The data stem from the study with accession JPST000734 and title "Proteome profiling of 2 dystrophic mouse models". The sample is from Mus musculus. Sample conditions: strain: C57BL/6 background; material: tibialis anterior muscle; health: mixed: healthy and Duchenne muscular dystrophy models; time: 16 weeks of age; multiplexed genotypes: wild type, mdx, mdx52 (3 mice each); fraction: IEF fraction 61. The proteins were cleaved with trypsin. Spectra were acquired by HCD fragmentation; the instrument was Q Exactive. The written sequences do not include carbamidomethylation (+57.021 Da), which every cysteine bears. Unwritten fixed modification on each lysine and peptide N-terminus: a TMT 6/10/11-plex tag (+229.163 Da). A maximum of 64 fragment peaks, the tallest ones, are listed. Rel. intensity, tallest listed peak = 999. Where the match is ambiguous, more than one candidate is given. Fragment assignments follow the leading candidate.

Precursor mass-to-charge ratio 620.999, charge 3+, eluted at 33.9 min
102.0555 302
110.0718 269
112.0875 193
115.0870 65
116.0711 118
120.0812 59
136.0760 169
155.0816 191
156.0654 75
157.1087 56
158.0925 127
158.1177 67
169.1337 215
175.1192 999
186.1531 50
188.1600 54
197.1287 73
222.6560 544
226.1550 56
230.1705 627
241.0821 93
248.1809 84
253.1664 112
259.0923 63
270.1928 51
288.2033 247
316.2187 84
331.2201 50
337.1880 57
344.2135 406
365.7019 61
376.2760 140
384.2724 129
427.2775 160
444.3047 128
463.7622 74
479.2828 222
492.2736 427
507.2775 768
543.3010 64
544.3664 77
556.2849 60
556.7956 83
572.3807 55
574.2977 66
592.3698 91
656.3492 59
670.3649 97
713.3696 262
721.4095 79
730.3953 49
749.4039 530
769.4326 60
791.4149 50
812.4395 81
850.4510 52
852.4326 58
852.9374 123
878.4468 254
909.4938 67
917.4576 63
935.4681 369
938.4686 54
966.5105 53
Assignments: 175.1192: y1 | 331.2201: y2 | 444.3047: y3 | 222.6560: y3^2 | 337.1880: y5^2 | 730.3953: y6 | 365.7019: y6^2 | 463.7622: y8^2 | 492.2736: y9^2 | 556.7956: y10^2 | 344.2135: b1 | 507.2775: b2 | 749.4039: b4 | 878.4468: b5 | 935.4681: b6 | 157.1087: y1-H2O | 158.0925: y1-NH3 | 427.2775: y3-NH3 | 656.3492: y5-NH3 | 713.3696: y6-NH3 | 812.4395: y7-NH3 | 909.4938: y8-NH3 | 966.5105: y9-NH3 | 917.4576: b6-H2O | 316.2187: a1 | 479.2828: a2 | 592.3698: a3 | 721.4095: a4 | 850.4510: a5 | 155.0816: GP internal | 169.1337: PV-CO internal | 197.1287: PV internal | 241.0821: EE-H2O internal | 259.0923: EE internal | 270.1928: IR internal | 102.0555: imm(E) | 112.0875: imm(R-NH3) | 136.0760: imm(Y) | 230.1705: intact tag
Candidate: NYLEEGPVGNDIRR
Confidence: high, 99%
Elemental formula: C77[13C]4H130N23[15N]O26
Monoisotopic mass: 1859.9693 Da
Intensity explained: 78%
Protein: AMP deaminase 1 (Ampd1, Q3V1D3)
Protein positions: 702-715
Protein's organism: Mus musculus
Precursor neutral mass: 1859.975 Da
Specificity: one end was not made by the enzyme
Order taken from the database: L3-E4, P7-V8, N10-D11